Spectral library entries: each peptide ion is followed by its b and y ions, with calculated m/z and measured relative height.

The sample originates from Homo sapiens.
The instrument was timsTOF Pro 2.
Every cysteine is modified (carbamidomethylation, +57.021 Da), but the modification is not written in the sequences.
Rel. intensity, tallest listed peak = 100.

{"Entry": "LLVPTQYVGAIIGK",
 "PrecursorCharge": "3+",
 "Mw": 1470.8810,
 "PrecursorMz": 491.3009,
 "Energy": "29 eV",
 "MZ": [227.1754, 317.2183, 501.3395, 524.3442, 558.3610, 573.8295, 652.4028, 657.4294, 815.4662, 820.4927, 948.5513],
 "RelativeIntensity": [34, 41, 4, 41, 100, 43, 53, 39, 76, 37, 3],
 "annotation": ["b2", "y3", "y5", "b5", "y6", "y11++", "b6", "y7", "b7", "y8", "y9"]}

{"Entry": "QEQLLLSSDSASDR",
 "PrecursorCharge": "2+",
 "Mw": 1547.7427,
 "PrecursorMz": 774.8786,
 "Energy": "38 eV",
 "MZ": [386.1670, 499.2511, 535.2471, 612.3351, 650.2740, 725.4192, 737.3060, 824.3381, 937.4221, 1014.5102, 1050.5062, 1172.5793, 1291.6488],
 "RelativeIntensity": [58, 100, 45, 20, 33, 18, 50, 72, 61, 22, 49, 32, 16],
 "annotation": ["b3", "b4", "y5", "b5", "y6", "b6", "y7", "y8", "y9", "b9", "y10", "b11", "y12"]}

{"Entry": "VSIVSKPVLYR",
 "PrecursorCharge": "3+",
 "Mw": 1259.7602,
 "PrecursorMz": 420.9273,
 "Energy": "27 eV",
 "MZ": [324.1974, 338.1823, 431.7609, 451.2664, 481.2951, 537.8372, 550.3348, 581.3531, 647.3875, 775.4825, 862.5145, 961.5829],
 "RelativeIntensity": [68, 39, 68, 43, 53, 34, 44, 41, 100, 38, 65, 22],
 "annotation": ["y5++", "y2", "y7++", "y3", "y8++", "y9++", "y4", "y10++", "y5", "y6", "y7", "y8"]}

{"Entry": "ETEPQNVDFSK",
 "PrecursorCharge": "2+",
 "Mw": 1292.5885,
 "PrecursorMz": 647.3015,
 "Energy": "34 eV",
 "MZ": [381.2133, 496.2402, 585.2515, 595.3086, 709.3515, 837.4101, 934.4629, 1063.5055],
 "RelativeIntensity": [55, 50, 67, 81, 78, 51, 100, 42],
 "annotation": ["y3", "y4", "b5", "y5", "y6", "y7", "y8", "y9"]}